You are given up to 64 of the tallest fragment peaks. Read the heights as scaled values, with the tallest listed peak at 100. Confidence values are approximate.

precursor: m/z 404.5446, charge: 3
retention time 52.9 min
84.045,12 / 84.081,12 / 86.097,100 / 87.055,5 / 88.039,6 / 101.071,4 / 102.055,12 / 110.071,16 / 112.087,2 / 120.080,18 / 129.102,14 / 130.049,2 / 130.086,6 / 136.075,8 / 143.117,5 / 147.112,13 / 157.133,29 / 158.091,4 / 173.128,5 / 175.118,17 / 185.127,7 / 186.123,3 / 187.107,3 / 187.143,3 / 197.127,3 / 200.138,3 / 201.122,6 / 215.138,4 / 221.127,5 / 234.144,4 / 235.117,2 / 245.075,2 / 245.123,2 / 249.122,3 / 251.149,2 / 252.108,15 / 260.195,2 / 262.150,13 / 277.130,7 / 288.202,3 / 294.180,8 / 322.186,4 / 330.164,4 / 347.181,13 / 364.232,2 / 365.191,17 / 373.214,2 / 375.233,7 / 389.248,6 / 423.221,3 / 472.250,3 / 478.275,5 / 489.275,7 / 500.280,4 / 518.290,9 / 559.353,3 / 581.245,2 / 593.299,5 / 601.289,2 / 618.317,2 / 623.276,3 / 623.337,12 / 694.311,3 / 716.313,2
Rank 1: SPHC[Carbamidomethyl]VLETLR - tentative, 45%; or SPHC[Carbamidomethyl]VLETIR - tentative, 45%
Measured neutral mass: 1210.612 Da
Fragment assignments, assuming the first:
84.05,immonium E-H2O
86.10,immonium L/I
102.06,immonium E
110.07,immonium H
112.09,immonium R-NH3
158.09,y1-NH3
175.12,y1
186.12,y3-H2O^2
288.20,y2
389.25,y3
500.28,y4-H2O
518.29,y4
581.25,b5
Probably co-isolated: HNLLDENLSR, charge 3, m/z 404.21; its peaks: b2 252.11, y2 262.15, b3 365.19, y3 375.23, b4 478.28, y4 489.28, b5 593.30, y5 618.32

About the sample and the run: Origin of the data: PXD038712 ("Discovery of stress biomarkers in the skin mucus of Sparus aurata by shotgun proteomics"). Biological source: Sparus aurata. Sample details: material: skin mucus; treatment: hypoxia. Digest: trypsin. Note that the instrument was Q Exactive.